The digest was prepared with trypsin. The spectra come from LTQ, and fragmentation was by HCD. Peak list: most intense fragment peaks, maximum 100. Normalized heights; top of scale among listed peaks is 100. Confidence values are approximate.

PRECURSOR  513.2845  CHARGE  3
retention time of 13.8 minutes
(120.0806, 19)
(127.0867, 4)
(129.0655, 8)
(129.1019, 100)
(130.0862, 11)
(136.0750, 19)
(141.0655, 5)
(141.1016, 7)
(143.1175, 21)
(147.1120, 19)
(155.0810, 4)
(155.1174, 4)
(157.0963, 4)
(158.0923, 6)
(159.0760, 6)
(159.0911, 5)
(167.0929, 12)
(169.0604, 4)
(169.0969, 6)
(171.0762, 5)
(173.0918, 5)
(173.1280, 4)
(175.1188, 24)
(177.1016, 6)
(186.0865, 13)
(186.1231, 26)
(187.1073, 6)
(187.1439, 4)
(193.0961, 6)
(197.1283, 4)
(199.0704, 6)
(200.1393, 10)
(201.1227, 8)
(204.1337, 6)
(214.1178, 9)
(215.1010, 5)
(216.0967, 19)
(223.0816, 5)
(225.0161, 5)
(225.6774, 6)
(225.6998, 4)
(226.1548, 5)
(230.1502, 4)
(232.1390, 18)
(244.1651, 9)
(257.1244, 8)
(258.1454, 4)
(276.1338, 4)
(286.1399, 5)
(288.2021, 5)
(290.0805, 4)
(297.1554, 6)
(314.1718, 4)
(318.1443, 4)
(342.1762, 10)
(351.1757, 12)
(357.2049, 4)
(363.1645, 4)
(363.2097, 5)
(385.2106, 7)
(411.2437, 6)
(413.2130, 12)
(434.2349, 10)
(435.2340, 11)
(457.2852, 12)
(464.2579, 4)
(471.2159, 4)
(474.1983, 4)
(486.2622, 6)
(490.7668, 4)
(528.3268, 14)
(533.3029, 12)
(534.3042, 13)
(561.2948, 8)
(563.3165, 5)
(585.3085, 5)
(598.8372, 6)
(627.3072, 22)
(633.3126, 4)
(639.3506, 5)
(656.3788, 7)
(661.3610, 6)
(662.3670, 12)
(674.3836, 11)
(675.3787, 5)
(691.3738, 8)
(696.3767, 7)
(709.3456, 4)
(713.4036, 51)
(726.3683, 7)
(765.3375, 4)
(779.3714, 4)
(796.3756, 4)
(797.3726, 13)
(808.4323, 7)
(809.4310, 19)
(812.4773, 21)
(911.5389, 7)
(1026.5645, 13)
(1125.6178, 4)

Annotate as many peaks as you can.
m/z 147.1120: y1 +K
m/z 244.1651: y2 +P
m/z 457.2852: y4 +GR
m/z 528.3268: y5 +A
m/z 656.3788: y6 +Q
m/z 713.4036: y7 +G
m/z 357.2049: y7++
m/z 812.4773: y8 +V
m/z 911.5389: y9 +V
m/z 1026.5645: y10 +D
m/z 1125.6178: y11 +V
m/z 563.3165: y11++
m/z 598.8372: y12++ +A
m/z 691.3738: y14++ +GQ
m/z 157.0963: b1 +(cam)-V
m/z 214.1178: b2 +G
m/z 342.1762: b3 +Q
m/z 413.2130: b4 +A
m/z 627.3072: b6 +VD
m/z 726.3683: b7 +V
m/z 696.3767: b14++
m/z 130.0862: y1-NH3
m/z 226.1548: y2-H2O
m/z 639.3506: y6-NH3
m/z 709.3456: b7-NH3
m/z 129.1019: a1
m/z 186.1231: a2
m/z 129.0655: internal-AG
m/z 158.0923: internal-GQ-CO
m/z 186.0865: internal-GQ
m/z 187.1073: internal-VD-CO
m/z 215.1010: internal-VD
m/z 257.1244: internal-GQA
m/z 286.1399: internal-AVD
m/z 314.1718: internal-VDV

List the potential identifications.
#1 (cam)-VGQAVDVVGQAGRPK (85%)

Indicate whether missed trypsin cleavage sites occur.
Missed cleavages: none.

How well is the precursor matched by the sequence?
Using the theoretical m/z of 513.2864, one obtains an error of -3.6 ppm.

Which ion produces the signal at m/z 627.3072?
That's b6 at m/z 627.3072, in other words the first 6 residues (VGQAVD), charge 1+.